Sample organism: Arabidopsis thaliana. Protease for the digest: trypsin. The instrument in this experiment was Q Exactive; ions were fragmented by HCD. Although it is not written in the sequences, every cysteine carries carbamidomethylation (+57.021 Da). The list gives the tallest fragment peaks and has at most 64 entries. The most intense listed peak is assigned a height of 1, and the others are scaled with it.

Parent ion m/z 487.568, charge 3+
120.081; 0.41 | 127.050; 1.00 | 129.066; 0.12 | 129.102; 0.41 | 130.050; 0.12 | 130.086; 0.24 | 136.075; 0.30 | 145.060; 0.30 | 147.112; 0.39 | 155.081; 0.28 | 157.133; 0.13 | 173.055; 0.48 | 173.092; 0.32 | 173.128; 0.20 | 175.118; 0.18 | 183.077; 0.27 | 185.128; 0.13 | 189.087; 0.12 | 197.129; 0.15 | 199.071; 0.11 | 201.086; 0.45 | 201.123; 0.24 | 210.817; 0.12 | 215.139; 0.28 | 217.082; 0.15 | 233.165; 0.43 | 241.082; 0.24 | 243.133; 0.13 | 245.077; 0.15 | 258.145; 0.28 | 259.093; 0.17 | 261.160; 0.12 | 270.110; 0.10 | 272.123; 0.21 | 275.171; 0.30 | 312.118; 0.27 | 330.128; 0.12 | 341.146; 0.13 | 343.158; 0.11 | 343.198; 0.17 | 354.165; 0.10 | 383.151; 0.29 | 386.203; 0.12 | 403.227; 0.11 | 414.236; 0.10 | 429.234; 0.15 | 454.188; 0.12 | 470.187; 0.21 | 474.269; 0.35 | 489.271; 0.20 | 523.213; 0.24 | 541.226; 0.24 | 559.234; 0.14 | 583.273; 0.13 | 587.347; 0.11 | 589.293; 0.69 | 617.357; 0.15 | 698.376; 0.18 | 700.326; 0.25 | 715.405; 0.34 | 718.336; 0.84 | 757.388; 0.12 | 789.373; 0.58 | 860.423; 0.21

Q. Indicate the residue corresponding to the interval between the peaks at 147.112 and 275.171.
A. Here the gap is 128.059, a match for glutamine (Q) with its residue mass of 128.059.

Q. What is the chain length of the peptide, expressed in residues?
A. Its length is 14 residues.

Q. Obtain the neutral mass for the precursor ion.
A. M = (m/z − 1.00728) × 3 = 1459.682 Da.

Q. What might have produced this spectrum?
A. EAEAASLAEDAQQK 0.99

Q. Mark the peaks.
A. 147.112 (y1) | 275.171 (y2) | 403.227 (y3) | 474.269 (y4) | 589.293 (y5) | 718.336 (y6) | 789.373 (y7) | 201.086 (b2) | 330.128 (b3) | 559.234 (b6) | 129.102 (y1-H2O) | 130.086 (y1-NH3) | 258.145 (y2-NH3) | 386.203 (y3-NH3) | 700.326 (y6-H2O) | 183.077 (b2-H2O) | 312.118 (b3-H2O) | 383.151 (b4-H2O) | 454.188 (b5-H2O) | 541.226 (b6-H2O) | 173.092 (a2) | 157.133 (int LA-CO) | 173.128 (int SL-CO) | 185.128 (int LA) | 201.123 (int SL) | 217.082 (int ED-CO) | 245.077 (int ED) | 272.123 (int AEA) | 343.158 (int AEAA) | 343.198 (int AASL)

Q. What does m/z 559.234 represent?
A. That peak, m/z 559.234, is b6: the first 6 residues (EAEAAS), charge 1+.

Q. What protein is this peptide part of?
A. Protein PLASTID TRANSCRIPTIONALLY ACTIVE 16, chloroplastic (PTAC16, Q9STF2), residues 390 to 403; the same sequence is also encoded elsewhere (other genes: 1).

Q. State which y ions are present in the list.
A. y1, y2, y3, y4, y5, y6 and y7.

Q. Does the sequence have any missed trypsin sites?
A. None were missed.